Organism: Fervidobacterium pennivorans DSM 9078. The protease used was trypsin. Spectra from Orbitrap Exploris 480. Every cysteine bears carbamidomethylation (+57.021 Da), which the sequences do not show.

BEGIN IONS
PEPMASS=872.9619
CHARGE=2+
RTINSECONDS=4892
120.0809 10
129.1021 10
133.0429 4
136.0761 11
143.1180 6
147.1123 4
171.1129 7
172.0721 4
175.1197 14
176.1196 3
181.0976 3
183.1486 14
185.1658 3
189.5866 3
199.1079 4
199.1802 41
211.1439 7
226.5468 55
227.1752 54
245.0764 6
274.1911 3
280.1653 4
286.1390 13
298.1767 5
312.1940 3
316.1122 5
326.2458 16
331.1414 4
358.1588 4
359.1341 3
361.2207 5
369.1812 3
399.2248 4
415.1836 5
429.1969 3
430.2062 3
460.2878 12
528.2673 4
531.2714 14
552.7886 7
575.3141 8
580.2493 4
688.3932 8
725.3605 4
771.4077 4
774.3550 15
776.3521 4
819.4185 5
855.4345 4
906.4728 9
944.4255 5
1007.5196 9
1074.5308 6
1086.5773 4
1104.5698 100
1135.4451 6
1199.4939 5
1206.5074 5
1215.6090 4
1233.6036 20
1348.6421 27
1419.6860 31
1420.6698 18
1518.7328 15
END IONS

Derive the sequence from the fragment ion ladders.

Precursor neutral mass is 1743.909 Da (m/z 872.9619, charge state 2+).

Start at 19.018 (water plus a proton) and follow the y series from the C-terminus:
y1 175.1197: +156.1019 = R
y2 274.1911: +99.0714 = V
y3 361.2207: +87.0296 = S
y4 460.2878: +99.0671 = V
y5 575.3141: +115.0263 = D
y6 688.3932: +113.0791 = L/I
y8 906.4728: +218.0796 = a gap that could be A + M(+15.99), or M + S
y9 1007.5196: +101.0468 = T
y10 1104.5698: +97.0502 = P
y11 1233.6036: +129.0338 = E
y12 1348.6421: +115.0385 = D
y13 1419.6860: +71.0439 = A
Last y -> MH+ (whole peptide): 325.23 = an unread stretch

b series | from N-terminus | start H+ (1.007):
b2 227.1752: +226.1679 = a gap consistent with L/I + L/I
b3 326.2458: +99.0706 = V

Together the steps give [226.1679 Da]VADEPT[218.0796 Da]LDVSVR, with each open stretch written as its mass. L stands for leucine or isoleucine, which have the same mass.

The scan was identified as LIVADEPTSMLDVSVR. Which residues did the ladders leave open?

- LI: calculated 226.168, observed 226.1679
- SM: calculated 218.073, observed 218.0796
Calculated mass 1743.908 Da; observed 1743.909 Da.

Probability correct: 99%
Marked peaks:
143.12  int VA-CO
171.11  int VA
175.12  y1
181.10  int PT-H2O
199.11  int PT
199.18  a2
227.18  b2
245.08  int DE
274.19  y2
286.14  int VAD
316.11  int ADE
326.25  b3
361.22  y3
399.22  int IVAD
415.18  int VADE
460.29  y4
552.79  y10²⁺
575.31  y5
688.39  y6
906.47  y8
1007.52  y9
1086.58  y10-H2O
1104.57  y10
1215.61  y11-H2O
1233.60  y11
1348.64  y12
1419.69  y13
1518.73  y14